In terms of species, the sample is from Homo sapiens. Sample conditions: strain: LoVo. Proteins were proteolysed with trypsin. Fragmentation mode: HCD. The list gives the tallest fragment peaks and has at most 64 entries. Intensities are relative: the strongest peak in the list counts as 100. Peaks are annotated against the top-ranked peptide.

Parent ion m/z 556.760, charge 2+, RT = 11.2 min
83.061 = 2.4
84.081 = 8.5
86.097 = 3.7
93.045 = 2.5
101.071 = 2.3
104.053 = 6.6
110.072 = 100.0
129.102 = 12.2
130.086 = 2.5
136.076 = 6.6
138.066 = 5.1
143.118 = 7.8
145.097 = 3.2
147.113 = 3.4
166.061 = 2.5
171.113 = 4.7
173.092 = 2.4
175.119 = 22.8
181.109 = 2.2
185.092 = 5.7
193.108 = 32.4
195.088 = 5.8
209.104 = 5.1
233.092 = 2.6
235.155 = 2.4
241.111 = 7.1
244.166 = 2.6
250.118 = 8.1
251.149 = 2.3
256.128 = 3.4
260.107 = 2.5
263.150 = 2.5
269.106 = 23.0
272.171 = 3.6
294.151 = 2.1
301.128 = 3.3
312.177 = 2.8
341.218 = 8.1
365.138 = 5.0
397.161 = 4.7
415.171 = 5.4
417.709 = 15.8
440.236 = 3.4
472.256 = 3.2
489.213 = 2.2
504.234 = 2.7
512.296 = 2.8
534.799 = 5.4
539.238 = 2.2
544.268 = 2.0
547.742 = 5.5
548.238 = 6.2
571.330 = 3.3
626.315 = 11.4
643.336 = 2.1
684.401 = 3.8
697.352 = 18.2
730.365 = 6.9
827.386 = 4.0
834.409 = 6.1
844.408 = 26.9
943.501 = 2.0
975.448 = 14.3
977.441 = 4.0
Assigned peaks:
86.097 → Imm-L/I
104.053 → Imm-M
110.072 → Imm-H
175.119 → y1
241.111 → a2
251.149 → internal-HL
269.106 → b2
365.138 → b3-18
512.296 → y4
643.336 → y5
730.365 → y6
827.386 → y7-17
844.408 → y7
975.448 → y8
What it could be: {"HMNSMSHLR": "99%"}
Modified residues: none
Chemical formula: C44H73N17O13S2
Share of listed intensity explained: 46%
Observed mass: 1111.505 Da
Residues whose order the peaks leave open: S6-L8